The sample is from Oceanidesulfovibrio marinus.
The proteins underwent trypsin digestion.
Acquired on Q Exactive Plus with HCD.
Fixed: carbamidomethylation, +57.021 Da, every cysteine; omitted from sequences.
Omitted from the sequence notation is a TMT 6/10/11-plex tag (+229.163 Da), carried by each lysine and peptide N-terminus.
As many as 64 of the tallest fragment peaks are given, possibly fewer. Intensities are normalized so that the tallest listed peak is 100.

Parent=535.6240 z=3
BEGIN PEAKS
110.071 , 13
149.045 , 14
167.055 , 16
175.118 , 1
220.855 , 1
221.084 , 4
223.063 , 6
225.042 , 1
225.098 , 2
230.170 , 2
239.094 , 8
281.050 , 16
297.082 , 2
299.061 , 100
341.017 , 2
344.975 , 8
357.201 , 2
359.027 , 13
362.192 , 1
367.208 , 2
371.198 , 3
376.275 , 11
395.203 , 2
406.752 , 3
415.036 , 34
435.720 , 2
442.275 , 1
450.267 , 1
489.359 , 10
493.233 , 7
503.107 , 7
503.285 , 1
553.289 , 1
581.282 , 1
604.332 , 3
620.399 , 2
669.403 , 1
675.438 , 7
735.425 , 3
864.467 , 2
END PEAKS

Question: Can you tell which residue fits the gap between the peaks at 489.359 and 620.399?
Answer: The residue matching the gap of 131.040 is methionine (M), residue mass 131.040.

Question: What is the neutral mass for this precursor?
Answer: Take the m/z, subtract 1.00728, multiply what remains by 3, and you get 1603.850 Da.

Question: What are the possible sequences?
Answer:
1) CLTHEDMIK: 99%

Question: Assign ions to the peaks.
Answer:
m/z 376.275: y1 +K
m/z 489.359: y2 +I
m/z 620.399: y3 +M
m/z 735.425: y4 +D
m/z 864.467: y5 +E
m/z 503.285: b2 +CL
m/z 604.332: b3 +T
m/z 371.198: b4++ +H
m/z 435.720: b5++ +E
m/z 493.233: b6++ +D
m/z 362.192: b4-H2O++
m/z 110.071: imm(H)
m/z 230.170: whole tag